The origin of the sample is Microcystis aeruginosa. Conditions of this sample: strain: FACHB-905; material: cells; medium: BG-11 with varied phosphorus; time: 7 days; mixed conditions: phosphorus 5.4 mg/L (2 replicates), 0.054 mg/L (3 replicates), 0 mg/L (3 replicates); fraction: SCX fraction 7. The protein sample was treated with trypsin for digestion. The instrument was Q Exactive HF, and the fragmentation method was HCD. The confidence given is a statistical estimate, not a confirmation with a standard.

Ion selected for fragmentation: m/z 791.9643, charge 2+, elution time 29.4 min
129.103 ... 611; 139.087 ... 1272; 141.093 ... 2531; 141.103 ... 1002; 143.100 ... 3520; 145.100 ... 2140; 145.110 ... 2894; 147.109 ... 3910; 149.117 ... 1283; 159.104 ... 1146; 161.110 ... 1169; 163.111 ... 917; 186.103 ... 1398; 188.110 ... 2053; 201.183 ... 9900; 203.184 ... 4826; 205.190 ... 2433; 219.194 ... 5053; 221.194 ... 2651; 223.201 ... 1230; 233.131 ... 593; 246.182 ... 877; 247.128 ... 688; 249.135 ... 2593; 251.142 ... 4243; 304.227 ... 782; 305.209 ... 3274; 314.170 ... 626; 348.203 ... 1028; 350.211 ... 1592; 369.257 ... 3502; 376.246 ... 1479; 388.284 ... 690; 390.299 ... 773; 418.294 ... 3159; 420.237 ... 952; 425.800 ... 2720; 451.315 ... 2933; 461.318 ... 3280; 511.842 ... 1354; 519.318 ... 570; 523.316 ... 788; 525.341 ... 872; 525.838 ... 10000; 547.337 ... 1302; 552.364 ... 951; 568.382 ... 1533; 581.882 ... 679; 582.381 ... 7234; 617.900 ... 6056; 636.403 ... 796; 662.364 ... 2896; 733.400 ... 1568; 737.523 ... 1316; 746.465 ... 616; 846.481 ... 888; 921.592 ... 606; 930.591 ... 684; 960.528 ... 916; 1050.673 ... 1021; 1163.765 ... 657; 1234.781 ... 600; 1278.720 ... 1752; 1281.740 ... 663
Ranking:
1) (+304.21)-IEDALNATK(+304.21) | 0.45
2) (+304.21)-LEDAINATK(+304.21) | 0.45
Explained peaks (first sequence):
305.21  intact tag
390.30  a1
418.29  b1
451.32  y1
547.34  b2
552.36  y2
662.36  b3
733.40  b4
846.48  b5
960.53  b6